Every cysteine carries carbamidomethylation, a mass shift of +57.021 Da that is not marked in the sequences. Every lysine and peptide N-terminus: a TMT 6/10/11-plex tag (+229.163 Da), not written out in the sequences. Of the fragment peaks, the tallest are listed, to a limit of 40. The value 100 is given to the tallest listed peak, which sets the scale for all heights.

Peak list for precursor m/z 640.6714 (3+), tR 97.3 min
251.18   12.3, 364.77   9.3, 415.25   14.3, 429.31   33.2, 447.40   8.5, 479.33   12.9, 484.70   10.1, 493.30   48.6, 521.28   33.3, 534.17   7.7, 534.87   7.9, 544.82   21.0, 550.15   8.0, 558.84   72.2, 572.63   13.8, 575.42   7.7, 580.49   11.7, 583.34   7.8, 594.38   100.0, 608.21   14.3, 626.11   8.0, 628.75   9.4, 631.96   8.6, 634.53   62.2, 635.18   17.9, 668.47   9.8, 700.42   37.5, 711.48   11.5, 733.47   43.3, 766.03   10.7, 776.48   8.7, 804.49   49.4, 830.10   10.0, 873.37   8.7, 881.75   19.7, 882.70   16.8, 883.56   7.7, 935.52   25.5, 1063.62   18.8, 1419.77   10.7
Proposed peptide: RDVQEQMAVLMQSR [0.99]
PTMs: only the fixed ones
Molecular formula: C76[13C]4H139N24[15N]O25S2
Calculated monoisotopic mass: 1918.9920 Da
Intensity explained: 71%
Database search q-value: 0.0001
Marked peaks:
251.18   12.3 (b2²⁺), 364.77   9.3 (b4²⁺), 415.25   14.3 (n/a), 429.31   33.2 (b5²⁺), 447.40   8.5 (n/a), 479.33   12.9 (n/a), 484.70   10.1 (n/a), 493.30   48.6 (b6²⁺), 521.28   33.3 (y4), 534.17   7.7 (n/a), 534.87   7.9 (n/a), 544.82   21.0 (n/a), 550.15   8.0 (n/a), 558.84   72.2 (b7²⁺), 572.63   13.8 (n/a), 575.42   7.7 (n/a), 580.49   11.7 (n/a), 583.34   7.8 (b3-NH3), 594.38   100.0 (b8²⁺), 608.21   14.3 (n/a), 626.11   8.0 (n/a), 628.75   9.4 (n/a), 631.96   8.6 (n/a), 634.53   62.2 (y5), 635.18   17.9 (n/a), 668.47   9.8 (n/a), 700.42   37.5 (b10²⁺), 711.48   11.5 (b4-NH3), 733.47   43.3 (y6), 766.03   10.7 (b11²⁺), 776.48   8.7 (n/a), 804.49   49.4 (y7), 830.10   10.0 (b12²⁺), 873.37   8.7 (b13²⁺), 881.75   19.7 (n/a), 882.70   16.8 (n/a), 883.56   7.7 (n/a), 935.52   25.5 (y8), 1063.62   18.8 (y9), 1419.77   10.7 (y12)

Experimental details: Derived from Homo sapiens. Conditions of this sample: run type: fraction series; strain: Jurkat; material: cells; health: T-cell acute lymphoblastic leukemia cell line; time: 4 hours; tmt channels: vehicle (DMSO) x3, ALV1 1 µM, ALV2 1 µM; fraction: 21. The enzyme used for digestion was trypsin. Mass spectrometer Orbitrap Fusion Lumos, fragmentation CID. Expect fragment mass errors of up to 0.5 m/z.